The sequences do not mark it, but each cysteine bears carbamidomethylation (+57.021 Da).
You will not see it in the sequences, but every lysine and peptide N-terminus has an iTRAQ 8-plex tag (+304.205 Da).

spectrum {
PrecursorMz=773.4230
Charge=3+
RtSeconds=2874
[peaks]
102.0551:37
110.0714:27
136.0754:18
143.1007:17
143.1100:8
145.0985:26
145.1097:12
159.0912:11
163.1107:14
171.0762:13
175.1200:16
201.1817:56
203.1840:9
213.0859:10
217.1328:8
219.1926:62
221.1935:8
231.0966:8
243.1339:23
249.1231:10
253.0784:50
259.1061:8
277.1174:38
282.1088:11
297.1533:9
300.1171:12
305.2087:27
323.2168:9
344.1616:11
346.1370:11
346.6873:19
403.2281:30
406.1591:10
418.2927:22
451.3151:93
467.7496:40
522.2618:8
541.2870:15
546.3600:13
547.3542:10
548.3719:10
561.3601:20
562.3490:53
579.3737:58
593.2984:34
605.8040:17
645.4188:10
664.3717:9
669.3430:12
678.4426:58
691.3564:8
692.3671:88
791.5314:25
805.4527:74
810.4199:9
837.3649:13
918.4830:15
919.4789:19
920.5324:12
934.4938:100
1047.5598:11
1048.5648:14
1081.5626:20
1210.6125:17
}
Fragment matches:
m/z 934.4938: b6
m/z 451.3151: y1
m/z 692.3671: b4
m/z 805.4527: b5
m/z 678.4426: y3
m/z 579.3737: y2
m/z 562.3490: y2-NH3
m/z 277.1174: internal EF
m/z 102.0551: immonium E
m/z 593.2984: b3
m/z 305.2087: whole tag
m/z 791.5314: y4
m/z 243.1339: internal IE
m/z 1081.5626: b7
m/z 561.3601: y2-H2O
m/z 1210.6125: b8
m/z 406.1591: internal EFE
m/z 249.1231: internal EF-CO
m/z 213.0859: internal TE-H2O
m/z 664.3717: a4
m/z 522.2618: b2
m/z 259.1061: internal EF-H2O
m/z 231.0966: internal TE
Shortlist:
1) GCAVIEFESTELVQK - 0.99
Modifications: only the fixed ones; Monoisotopic mass: 2317.2449 Da; Matched intensity: 54%; Backbone bonds with an ion: 11 of 14; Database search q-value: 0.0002; Protein: Putative heterogeneous nuclear ribonucleoprotein M-like isoform X1 (C7M84_020317, A0A3R7SHU0); Protein positions: 109-123; Species: Penaeus vannamei; Precursor neutral mass: 2317.247 Da

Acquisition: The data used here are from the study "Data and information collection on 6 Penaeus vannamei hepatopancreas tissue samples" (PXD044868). The sample was obtained from Penaeus vannamei. Cleaved with trypsin. Data acquired on Q Exactive HF.